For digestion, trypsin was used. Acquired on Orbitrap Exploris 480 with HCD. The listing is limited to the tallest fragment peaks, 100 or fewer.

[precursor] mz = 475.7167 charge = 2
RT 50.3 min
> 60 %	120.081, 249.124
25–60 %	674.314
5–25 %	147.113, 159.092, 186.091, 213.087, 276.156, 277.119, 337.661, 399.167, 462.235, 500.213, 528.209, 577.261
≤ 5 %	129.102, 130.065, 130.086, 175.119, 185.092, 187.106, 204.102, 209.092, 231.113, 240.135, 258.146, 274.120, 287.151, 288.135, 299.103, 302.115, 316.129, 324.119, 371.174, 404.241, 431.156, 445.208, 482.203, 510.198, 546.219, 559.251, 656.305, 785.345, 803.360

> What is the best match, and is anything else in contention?
FEPDWEK [99%]

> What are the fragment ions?
  120.08 F immonium
  129.10 y1-H2O
  130.09 y1-NH3
  147.11 y1
  159.09 W immonium
  185.09 int PD-CO
  213.09 int PD
  249.12 a2
  258.15 y2-H2O
  274.12 int DW-CO
  276.16 y2
  277.12 b2
  288.14 int WE-CO
  302.12 int DW
  316.13 int WE
  337.66 y5²⁺
  399.17 int PDW
  431.16 int DWE
  445.21 y3-NH3
  462.24 y3
  528.21 int EPDW
  559.25 y4-H2O
  577.26 y4
  656.31 y5-H2O
  674.31 y5
  785.35 y6-H2O
  803.36 y6